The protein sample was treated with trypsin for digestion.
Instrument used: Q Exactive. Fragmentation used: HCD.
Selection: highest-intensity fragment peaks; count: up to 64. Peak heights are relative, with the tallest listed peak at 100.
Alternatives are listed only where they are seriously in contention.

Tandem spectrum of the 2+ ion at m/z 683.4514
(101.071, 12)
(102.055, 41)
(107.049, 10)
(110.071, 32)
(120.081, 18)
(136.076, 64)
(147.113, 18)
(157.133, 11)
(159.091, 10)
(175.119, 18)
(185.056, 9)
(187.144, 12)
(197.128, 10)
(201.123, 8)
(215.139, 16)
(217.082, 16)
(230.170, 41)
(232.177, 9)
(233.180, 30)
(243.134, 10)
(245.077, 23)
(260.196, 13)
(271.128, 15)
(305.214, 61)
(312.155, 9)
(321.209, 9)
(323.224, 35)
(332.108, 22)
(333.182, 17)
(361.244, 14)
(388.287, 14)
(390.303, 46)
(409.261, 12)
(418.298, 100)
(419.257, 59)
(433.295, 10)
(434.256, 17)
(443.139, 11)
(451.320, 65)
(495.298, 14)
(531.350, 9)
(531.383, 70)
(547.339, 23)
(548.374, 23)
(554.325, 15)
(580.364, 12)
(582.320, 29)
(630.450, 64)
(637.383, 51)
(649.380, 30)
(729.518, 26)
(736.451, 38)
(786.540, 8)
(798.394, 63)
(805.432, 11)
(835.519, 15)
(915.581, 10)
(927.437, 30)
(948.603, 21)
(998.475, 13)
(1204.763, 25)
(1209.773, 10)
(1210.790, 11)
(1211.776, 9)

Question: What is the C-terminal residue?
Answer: It is lysine (K).

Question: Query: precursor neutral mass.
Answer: Mass (neutral) 1364.888 Da, computed as (m/z − 1.00728) × 2.

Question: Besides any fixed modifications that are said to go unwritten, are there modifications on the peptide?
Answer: Yes. Modification entry: a TMTpro tag on the N-terminus and a TMTpro tag on K7.

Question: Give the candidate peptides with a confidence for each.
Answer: [TMTpro]-ILVVGEK[TMTpro]
Assignment confidence: confident, 99%
Alternatives: none

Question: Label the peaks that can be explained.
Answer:
102.055 immonium E
305.214 intact tag
390.303 a1
409.261 y5-18^2
418.298 b1
451.320 y1
531.383 b2
580.364 y2
630.450 b3
637.383 y3
729.518 b4
736.451 y4
786.540 b5
835.519 y5
915.581 b6
948.603 y6